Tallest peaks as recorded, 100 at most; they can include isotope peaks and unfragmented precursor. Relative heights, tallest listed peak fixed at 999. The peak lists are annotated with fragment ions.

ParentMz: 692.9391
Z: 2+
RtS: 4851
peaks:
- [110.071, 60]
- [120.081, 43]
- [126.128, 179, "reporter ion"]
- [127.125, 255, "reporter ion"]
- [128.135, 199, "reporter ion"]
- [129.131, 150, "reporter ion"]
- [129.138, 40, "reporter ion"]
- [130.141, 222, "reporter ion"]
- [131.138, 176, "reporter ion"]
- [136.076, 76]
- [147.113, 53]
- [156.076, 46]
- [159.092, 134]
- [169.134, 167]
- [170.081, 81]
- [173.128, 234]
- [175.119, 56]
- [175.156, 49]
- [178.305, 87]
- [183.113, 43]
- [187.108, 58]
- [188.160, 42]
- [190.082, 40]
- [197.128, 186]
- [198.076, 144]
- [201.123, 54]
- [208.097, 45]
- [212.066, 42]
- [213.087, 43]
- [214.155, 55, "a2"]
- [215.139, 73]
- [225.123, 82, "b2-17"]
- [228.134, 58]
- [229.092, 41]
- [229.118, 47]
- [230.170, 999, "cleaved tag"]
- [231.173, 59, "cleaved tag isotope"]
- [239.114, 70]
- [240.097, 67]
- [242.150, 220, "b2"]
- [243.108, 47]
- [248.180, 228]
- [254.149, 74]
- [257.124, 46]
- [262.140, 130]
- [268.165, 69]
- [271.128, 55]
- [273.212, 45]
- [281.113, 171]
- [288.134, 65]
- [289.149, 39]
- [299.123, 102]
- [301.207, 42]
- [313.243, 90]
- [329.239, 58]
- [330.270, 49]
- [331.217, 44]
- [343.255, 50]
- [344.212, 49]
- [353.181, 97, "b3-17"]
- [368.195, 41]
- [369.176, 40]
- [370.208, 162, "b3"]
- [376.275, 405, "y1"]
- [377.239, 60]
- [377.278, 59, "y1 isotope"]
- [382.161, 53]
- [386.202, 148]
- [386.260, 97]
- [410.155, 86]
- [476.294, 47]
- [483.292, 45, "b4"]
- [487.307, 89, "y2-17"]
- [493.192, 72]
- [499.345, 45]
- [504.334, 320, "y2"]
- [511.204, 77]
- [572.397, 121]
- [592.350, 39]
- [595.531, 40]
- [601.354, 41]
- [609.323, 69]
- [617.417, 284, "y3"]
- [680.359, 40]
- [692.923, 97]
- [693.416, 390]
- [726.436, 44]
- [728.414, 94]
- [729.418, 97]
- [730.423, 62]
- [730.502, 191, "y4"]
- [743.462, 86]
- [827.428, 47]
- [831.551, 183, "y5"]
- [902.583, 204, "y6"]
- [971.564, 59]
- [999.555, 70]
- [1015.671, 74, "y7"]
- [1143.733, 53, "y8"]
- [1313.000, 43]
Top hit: LQQLATLIQK[+229.1629]
Match confidence: very strong
Modifications: a TMT 6/10/11-plex tag on K10; Formula: C60[13C]4H114N15[15N]O17; Monoisotopic mass: 1383.8652 Da; Matched intensity: 45%; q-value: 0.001; Taxon: Mus musculus; Stretches of unproven order: L1-Q2

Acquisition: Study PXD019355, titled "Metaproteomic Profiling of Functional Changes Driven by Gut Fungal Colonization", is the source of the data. Sample from Mus musculus. The sample: material: jejunal tissue. Protein cleavage by trypsin. Setup: Orbitrap Fusion Lumos, HCD.